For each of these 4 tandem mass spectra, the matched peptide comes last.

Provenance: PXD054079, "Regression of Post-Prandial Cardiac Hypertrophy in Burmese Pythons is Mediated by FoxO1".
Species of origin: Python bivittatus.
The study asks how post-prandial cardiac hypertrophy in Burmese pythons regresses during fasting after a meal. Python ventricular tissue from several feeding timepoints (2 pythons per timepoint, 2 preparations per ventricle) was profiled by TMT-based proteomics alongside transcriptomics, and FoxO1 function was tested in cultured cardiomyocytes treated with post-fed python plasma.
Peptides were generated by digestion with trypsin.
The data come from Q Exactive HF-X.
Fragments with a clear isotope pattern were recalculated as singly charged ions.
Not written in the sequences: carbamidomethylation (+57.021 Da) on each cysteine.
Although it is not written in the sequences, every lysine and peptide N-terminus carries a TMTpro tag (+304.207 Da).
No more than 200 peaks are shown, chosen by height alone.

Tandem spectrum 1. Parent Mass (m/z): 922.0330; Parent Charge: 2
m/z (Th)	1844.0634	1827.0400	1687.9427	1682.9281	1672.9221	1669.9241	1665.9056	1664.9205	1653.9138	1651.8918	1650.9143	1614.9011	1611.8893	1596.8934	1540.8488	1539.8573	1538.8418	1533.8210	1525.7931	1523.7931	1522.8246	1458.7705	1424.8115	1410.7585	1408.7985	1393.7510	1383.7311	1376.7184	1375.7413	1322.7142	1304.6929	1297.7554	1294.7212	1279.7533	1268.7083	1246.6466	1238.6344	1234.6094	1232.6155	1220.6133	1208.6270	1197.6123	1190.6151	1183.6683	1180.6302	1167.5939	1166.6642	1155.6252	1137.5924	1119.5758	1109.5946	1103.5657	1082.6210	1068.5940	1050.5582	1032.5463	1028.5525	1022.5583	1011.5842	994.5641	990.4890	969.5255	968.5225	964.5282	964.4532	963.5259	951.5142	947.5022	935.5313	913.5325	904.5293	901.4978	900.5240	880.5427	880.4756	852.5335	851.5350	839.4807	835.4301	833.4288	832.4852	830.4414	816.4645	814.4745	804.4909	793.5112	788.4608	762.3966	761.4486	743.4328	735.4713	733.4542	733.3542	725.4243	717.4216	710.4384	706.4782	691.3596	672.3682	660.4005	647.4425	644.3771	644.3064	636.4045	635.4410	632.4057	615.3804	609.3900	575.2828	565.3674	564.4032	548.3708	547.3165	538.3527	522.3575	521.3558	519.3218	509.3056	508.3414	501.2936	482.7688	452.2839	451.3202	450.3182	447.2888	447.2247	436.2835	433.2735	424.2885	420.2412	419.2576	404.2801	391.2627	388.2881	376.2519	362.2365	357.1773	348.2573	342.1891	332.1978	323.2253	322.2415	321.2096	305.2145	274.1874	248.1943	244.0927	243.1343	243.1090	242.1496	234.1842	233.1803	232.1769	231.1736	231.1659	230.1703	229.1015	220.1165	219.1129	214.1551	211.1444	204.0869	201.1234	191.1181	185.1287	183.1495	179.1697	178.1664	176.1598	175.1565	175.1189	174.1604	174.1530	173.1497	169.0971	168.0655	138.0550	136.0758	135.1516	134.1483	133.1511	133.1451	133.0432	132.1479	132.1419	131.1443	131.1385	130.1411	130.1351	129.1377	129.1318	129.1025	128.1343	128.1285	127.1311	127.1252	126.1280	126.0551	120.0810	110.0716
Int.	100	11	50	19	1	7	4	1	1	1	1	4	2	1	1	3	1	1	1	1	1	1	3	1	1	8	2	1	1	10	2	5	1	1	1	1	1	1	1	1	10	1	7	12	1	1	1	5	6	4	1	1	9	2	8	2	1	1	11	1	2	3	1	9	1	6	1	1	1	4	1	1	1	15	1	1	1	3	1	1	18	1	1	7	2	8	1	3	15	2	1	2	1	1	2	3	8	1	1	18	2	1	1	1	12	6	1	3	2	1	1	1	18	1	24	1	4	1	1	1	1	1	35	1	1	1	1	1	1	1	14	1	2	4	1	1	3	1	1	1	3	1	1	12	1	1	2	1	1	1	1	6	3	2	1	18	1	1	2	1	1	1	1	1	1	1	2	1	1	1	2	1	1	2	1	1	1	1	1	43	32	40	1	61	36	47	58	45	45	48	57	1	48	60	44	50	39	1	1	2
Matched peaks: 451.32 is y1, 522.36 is y2, 635.44 is y3, 706.48 is y4, 793.51 is y5, 880.54 is y6, 1011.58 is y7, 1082.62 is y8, 1183.67 is y9, 1424.81 is y11, 419.26 is b1, 547.32 is b2, 660.40 is b3, 761.45 is b4, 832.49 is b5, 963.53 is b6, 1050.56 is b7, 1137.59 is b8, 1208.63 is b9, 994.56 is y7-NH3, 743.43 is b4-H2O, 814.47 is b5-H2O, 1032.55 is b7-H2O, 1119.58 is b8-H2O, 1190.62 is b9-H2O, 1304.69 is b10-NH3, 391.26 is a1, 519.32 is a2, 632.41 is a3, 733.45 is a4, 804.49 is a5, 935.53 is a6, 1022.56 is a7, 1109.59 is a8, 1180.63 is a9, 185.13 is int(AL), 214.16 is int(QL-CO), 242.15 is int(QL), 305.21 is intact tag, 126.13 is reporter ion, 127.13 is reporter ion, 127.13 is reporter ion, 128.13 is reporter ion, 128.13 is reporter ion, 129.13 is reporter ion, 129.14 is reporter ion, 130.14 is reporter ion, 130.14 is reporter ion, 131.14 is reporter ion, 131.14 is reporter ion, 132.14 is reporter ion, 132.15 is reporter ion, 133.15 is reporter ion, 133.15 is reporter ion, 134.15 is reporter ion, 135.15 is reporter ion
Match: NQLTAMSSALAK [99%]
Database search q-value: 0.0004; Protein match: Eukaryotic translation initiation factor 3 subunit A (EIF3A, A0A9F2Q4L5); Residues: 521-532; Order not shown by the fragments: none

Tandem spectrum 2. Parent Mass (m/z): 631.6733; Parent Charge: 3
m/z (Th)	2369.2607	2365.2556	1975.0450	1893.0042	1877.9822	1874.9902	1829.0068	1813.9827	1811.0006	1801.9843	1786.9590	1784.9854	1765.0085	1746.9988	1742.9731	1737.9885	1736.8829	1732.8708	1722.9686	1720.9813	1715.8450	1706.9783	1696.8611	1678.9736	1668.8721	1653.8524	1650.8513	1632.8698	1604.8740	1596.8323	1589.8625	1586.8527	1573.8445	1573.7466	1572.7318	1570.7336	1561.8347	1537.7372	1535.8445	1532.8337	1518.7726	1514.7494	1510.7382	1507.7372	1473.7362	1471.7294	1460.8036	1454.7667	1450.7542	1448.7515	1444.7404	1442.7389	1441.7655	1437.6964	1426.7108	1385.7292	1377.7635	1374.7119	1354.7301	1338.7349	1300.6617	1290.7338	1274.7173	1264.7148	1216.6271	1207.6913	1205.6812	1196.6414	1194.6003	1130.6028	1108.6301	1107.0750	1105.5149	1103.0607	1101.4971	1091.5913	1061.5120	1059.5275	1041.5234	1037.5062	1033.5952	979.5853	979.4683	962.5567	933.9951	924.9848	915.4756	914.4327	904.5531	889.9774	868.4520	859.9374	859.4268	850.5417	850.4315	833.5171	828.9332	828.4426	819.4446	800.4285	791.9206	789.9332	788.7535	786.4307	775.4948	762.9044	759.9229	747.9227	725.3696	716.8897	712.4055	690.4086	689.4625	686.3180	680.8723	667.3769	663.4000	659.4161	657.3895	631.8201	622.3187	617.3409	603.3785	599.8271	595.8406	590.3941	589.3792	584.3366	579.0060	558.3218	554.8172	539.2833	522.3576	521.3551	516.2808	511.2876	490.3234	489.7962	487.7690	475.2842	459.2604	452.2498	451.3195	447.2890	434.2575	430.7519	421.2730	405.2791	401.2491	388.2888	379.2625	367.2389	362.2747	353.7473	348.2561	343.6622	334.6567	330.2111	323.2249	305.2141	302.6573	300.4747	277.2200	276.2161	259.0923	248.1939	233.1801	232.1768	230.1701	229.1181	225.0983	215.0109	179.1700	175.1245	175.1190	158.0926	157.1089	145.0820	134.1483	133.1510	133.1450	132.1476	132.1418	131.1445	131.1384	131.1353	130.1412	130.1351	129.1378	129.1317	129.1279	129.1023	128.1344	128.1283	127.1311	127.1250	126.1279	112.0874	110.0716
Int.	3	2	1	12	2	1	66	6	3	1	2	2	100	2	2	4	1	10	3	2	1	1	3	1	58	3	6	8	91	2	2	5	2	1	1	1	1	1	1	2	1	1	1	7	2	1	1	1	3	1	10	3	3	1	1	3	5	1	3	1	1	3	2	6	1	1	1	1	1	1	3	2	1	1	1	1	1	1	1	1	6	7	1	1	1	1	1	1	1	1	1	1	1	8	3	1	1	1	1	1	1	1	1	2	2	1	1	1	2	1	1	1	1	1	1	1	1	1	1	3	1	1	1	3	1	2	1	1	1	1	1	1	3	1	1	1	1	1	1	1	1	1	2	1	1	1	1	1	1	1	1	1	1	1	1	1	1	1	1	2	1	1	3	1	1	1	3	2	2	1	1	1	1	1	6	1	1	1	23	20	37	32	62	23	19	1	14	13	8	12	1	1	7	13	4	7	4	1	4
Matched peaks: 175.12 is y1, 353.75 is y3^2, 850.54 is y5, 979.59 is y6, 1108.63 is y7, 554.82 is y7^2, 1207.69 is y8, 1354.73 is y9, 1441.77 is y10, 452.25 is b1, 539.28 is b2, 686.32 is b3, 914.43 is b5, 157.11 is y1-H2O, 158.09 is y1-NH3, 590.39 is y2-NH3, 689.46 is y3-NH3, 833.52 is y5-NH3, 962.56 is y6-NH3, 1091.59 is y7-NH3, 595.84 is y8-NH3^2, 1290.73 is y9-CH4SO, 1377.76 is y10-CH4SO, 475.28 is b2-CH4SO, 622.32 is b3-CH4SO, 850.43 is b5-CH4SO, 979.47 is b6-CH4SO, 511.29 is a2, 1893.00 is prec, 112.09 is imm. R-NH3, 305.21 is intact tag, 126.13 is reporter ion, 127.13 is reporter ion, 127.13 is reporter ion, 128.13 is reporter ion, 128.13 is reporter ion, 129.13 is reporter ion, 129.13 is reporter ion, 129.14 is reporter ion, 130.14 is reporter ion, 130.14 is reporter ion, 131.14 is reporter ion, 131.14 is reporter ion, 131.14 is reporter ion, 132.14 is reporter ion, 132.15 is reporter ion, 133.15 is reporter ion, 133.15 is reporter ion, 134.15 is reporter ion
Match: M[+15.9949]SM[+15.9949]VEEGSVKR [90%]
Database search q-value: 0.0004; Protein match: Alpha-1,4 glucan phosphorylase (PYGM, A0A9F5J0H7); Residues: 354-364; Order not shown by the fragments: G7-S8, V9-K10

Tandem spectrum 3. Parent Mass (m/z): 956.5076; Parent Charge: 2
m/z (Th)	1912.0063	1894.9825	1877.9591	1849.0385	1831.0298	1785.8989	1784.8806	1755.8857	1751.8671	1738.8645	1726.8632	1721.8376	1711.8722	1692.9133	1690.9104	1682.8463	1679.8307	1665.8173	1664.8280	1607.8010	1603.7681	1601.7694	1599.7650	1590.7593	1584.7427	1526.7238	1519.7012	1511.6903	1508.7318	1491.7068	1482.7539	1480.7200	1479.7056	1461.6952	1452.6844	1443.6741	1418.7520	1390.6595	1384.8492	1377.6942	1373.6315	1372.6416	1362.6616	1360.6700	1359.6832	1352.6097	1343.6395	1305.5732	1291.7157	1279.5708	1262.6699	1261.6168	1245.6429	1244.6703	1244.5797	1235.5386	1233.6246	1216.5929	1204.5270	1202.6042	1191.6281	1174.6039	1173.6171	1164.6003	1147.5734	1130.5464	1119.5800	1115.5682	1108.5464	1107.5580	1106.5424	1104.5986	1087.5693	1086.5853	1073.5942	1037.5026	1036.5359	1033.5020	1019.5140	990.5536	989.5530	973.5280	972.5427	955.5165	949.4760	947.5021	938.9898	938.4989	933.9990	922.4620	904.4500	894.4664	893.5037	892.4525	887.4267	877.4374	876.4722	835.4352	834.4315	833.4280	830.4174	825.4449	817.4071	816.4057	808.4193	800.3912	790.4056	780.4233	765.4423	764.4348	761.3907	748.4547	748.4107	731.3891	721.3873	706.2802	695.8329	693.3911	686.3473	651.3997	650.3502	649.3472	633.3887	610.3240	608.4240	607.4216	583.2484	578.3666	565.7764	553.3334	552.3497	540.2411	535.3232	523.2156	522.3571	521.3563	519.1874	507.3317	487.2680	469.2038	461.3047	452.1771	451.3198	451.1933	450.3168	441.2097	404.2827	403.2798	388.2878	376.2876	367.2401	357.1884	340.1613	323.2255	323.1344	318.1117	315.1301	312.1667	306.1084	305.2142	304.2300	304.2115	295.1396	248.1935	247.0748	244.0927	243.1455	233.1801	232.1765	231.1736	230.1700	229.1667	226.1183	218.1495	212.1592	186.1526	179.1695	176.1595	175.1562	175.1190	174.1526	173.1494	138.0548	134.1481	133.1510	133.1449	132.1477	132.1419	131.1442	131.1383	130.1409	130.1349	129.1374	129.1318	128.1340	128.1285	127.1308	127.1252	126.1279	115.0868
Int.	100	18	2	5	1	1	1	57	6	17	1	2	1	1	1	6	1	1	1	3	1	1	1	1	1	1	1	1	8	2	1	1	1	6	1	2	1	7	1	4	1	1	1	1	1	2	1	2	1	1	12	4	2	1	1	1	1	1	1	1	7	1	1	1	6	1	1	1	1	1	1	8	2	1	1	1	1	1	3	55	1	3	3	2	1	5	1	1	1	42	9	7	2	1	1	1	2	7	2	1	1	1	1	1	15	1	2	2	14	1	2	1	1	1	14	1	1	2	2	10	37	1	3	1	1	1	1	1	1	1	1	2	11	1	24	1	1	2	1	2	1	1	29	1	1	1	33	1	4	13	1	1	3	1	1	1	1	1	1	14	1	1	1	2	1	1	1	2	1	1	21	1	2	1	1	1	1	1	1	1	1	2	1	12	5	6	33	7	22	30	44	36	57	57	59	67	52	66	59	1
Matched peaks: 451.32 is y1, 522.36 is y2, 651.40 is y3, 765.44 is y4, 893.50 is y5, 990.55 is y6, 1104.60 is y7, 1191.63 is y8, 1262.67 is y9, 1377.69 is y10, 1508.73 is y11, 404.28 is b1, 535.32 is b2, 650.35 is b3, 721.39 is b4, 808.42 is b5, 922.46 is b6, 1019.51 is b7, 1147.57 is b8, 1261.62 is b9, 1390.66 is b10, 1461.70 is b11, 633.39 is y3-H2O, 748.41 is y4-NH3, 876.47 is y5-NH3, 972.54 is y6-H2O, 973.53 is y6-NH3, 487.27 is y6-NH3^2, 1086.59 is y7-H2O, 1087.57 is y7-NH3, 1173.62 is y8-H2O, 1174.60 is y8-NH3, 1245.64 is y9-NH3, 1359.68 is y10-H2O, 1360.67 is y10-NH3, 1491.71 is y11-NH3, 790.41 is b5-H2O, 904.45 is b6-H2O, 1130.55 is b8-NH3, 1244.58 is b9-NH3, 1372.64 is b10-H2O, 1373.63 is b10-NH3, 1443.67 is b11-H2O, 376.29 is a1, 507.33 is a2, 693.39 is a4, 780.42 is a5, 894.47 is a6, 1119.58 is a8, 1233.62 is a9, 1362.66 is a10, 947.50 is prec-H2O^2, 1912.01 is prec, 226.12 is int(PQ), 244.09 is int(NE), 247.07 is int(MD), 315.13 is int(NEA), 318.11 is int(MDA), 340.16 is int(NPQ), 469.20 is int(PQNE), 540.24 is int(PQNEA), 305.21 is intact tag, 126.13 is reporter ion, 127.13 is reporter ion, 127.13 is reporter ion, 128.13 is reporter ion, 128.13 is reporter ion, 129.13 is reporter ion, 129.14 is reporter ion, 130.13 is reporter ion, 130.14 is reporter ion, 131.14 is reporter ion, 131.14 is reporter ion, 132.14 is reporter ion, 132.15 is reporter ion, 133.14 is reporter ion, 133.15 is reporter ion, 134.15 is reporter ion
Match: VMDASNPQNEAK [99%]
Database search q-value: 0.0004; Protein match: Coronin (CORO1C, A0A9F2WEE3); Residues: 870-881; Order not shown by the fragments: none

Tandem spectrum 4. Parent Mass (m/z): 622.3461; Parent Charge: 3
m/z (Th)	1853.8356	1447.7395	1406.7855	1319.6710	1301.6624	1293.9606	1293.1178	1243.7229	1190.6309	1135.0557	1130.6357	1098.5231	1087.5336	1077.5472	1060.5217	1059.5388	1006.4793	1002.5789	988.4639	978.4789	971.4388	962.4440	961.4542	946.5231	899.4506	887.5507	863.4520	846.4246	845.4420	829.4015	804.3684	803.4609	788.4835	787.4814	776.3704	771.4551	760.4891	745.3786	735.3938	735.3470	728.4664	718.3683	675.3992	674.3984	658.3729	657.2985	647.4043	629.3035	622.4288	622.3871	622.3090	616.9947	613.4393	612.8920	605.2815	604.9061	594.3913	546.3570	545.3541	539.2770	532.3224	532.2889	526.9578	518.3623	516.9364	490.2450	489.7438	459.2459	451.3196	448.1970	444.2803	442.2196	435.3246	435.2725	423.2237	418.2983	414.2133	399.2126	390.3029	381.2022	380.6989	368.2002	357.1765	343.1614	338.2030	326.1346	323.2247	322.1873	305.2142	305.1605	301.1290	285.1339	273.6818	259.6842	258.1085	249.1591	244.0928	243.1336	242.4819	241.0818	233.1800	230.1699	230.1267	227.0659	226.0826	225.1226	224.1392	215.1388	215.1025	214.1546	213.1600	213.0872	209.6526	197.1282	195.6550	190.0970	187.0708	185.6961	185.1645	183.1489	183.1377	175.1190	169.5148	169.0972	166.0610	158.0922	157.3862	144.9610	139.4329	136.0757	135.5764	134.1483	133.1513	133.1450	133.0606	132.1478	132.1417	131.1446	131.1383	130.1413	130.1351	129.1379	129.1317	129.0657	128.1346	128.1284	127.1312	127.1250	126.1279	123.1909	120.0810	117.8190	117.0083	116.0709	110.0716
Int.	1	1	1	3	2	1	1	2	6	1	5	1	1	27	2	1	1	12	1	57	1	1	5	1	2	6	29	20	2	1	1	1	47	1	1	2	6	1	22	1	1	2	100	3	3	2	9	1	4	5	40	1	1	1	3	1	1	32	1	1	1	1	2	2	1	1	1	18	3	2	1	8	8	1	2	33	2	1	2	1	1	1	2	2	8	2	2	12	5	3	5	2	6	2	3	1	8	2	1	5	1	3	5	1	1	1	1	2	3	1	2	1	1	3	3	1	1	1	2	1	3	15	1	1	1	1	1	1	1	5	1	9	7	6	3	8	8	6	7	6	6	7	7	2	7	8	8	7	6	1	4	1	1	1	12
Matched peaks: 175.12 is y1, 322.19 is y2, 459.25 is y3, 230.13 is y3^2, 735.39 is y5, 368.20 is y5^2, 863.45 is y6, 978.48 is y7, 489.74 is y7^2, 1077.55 is y8, 539.28 is y8^2, 1190.63 is y9, 1319.67 is y10, 1447.74 is y11, 418.30 is b1, 546.36 is b2, 675.40 is b3, 788.48 is b4, 887.55 is b5, 1002.58 is b6, 1130.64 is b7, 1243.72 is b8, 1406.79 is b9, 158.09 is y1-NH3, 305.16 is y2-NH3, 442.22 is y3-NH3, 605.28 is y4-NH3, 718.37 is y5-NH3, 846.42 is y6-NH3, 961.45 is y7-NH3, 1059.54 is y8-H2O, 1060.52 is y8-NH3, 1301.66 is y10-H2O, 658.37 is b3-NH3, 771.46 is b4-NH3, 390.30 is a1, 518.36 is a2, 647.40 is a3, 760.49 is a4, 185.16 is int(LV-CO), 213.16 is int(LV), 215.10 is int(VD), 215.14 is int(EL-CO), 225.12 is int(EL-H2O), 243.13 is int(EL), 244.09 is int(DQ), 258.11 is int(QE), 285.13 is int(HF), 301.13 is int(YH), 343.16 is int(VDQ), 357.18 is int(DQL), 414.21 is int(LYH), 448.20 is int(YHF), 110.07 is imm. H, 120.08 is imm. F, 136.08 is imm. Y, 305.21 is intact tag, 126.13 is reporter ion, 127.13 is reporter ion, 127.13 is reporter ion, 128.13 is reporter ion, 128.13 is reporter ion, 129.13 is reporter ion, 129.14 is reporter ion, 130.14 is reporter ion, 130.14 is reporter ion, 131.14 is reporter ion, 131.14 is reporter ion, 132.14 is reporter ion, 132.15 is reporter ion, 133.15 is reporter ion, 133.15 is reporter ion, 134.15 is reporter ion, 490.25 is y7^2 iso1
Match: LQELVDQLYHFR [99%]
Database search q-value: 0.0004; Protein match: Tetratricopeptide repeat protein 5 (TTC5, A0A9F2WGS5); Residues: 15-26; Order not shown by the fragments: none